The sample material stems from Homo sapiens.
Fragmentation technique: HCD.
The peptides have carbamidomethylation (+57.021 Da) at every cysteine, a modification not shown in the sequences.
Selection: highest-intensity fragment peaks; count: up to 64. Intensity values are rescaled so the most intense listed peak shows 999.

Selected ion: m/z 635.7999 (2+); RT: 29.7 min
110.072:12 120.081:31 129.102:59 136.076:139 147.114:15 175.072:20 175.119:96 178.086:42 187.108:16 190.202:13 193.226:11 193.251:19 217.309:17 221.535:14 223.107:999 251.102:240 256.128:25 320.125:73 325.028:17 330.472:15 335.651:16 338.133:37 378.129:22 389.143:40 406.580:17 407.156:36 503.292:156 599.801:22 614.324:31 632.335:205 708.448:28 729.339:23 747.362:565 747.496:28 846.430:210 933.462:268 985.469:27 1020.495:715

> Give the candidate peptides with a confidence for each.
1) SYSSVDETQVR (confidence 99%)

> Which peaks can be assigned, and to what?
175.119 is y1, 503.292 is y4, 632.335 is y5, 747.362 is y6, 846.430 is y7, 933.462 is y8, 1020.495 is y9, 251.102 is b2, 338.133 is b3, 614.324 is y5-H2O, 320.125 is b3-H2O, 407.156 is b4-H2O, 223.107 is a2, 175.072 is internal SS, 187.108 is internal SV, 136.076 is imm(Y)

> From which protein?
TLR adapter interacting with SLC15A4 on the lysosome (TASL, Q9HAI6), residues 42 to 52.

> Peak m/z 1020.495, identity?
m/z: 1020.495 | Ion: y9 | Description: the last 9 residues (SSVDETQVR), charge 1+

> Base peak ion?
Ion a2 is the peak at m/z 223.107: the first 2 residues (SY), charge 1+, minus CO.

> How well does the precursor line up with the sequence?
The calculated m/z comes out at 635.7991, for an error of +1.2 ppm.